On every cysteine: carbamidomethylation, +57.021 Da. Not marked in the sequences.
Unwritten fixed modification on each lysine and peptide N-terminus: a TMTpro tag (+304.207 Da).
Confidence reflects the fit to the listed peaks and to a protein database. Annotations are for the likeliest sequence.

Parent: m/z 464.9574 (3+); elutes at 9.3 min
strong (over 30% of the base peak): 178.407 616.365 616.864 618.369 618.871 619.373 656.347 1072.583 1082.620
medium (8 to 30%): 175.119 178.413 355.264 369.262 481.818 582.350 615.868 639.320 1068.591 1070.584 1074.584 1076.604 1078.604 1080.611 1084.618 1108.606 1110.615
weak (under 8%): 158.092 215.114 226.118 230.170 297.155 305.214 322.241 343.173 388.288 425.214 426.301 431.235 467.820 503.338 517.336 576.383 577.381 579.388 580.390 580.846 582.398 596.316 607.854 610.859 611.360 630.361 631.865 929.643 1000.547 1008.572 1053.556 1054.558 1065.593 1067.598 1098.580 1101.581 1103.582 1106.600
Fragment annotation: 175.12 = y1, 431.24 = y4, 656.35 = y6, 369.26 = b1^2, 481.82 = b3^2, 517.34 = b4^2, 158.09 = y1-NH3, 215.11 = y2-NH3, 343.17 = y3-NH3, 639.32 = y6-NH3, 305.21 = tag ion
First choice: KPQAQGR (prob. 85%) or anything else (prob. 15%)
Modified residues: only the fixed ones | Precursor error: +0.7 ppm | Explained intensity: 16% | Cleavages seen: 4 of 6 | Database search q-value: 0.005 | Precursor neutral mass: 1391.850 Da

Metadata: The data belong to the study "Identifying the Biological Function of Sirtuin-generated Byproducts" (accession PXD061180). Sample organism: Homo sapiens. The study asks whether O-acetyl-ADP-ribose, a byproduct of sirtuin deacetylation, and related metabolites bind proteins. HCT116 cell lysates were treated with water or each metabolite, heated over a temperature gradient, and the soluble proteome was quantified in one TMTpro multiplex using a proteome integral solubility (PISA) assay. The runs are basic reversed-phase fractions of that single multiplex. The sample: strain: HCT116; material: cell lysate; extract: soluble fraction after 48-58 °C heat gradient; multiplexed treatments: water control, O-acetyl-ADP-ribose, ADP-ribose, nicotinamide, NAD, AMP (1 mM each). The sample was digested using trypsin. Mass spectrometer Orbitrap Fusion Lumos, fragmentation HCD.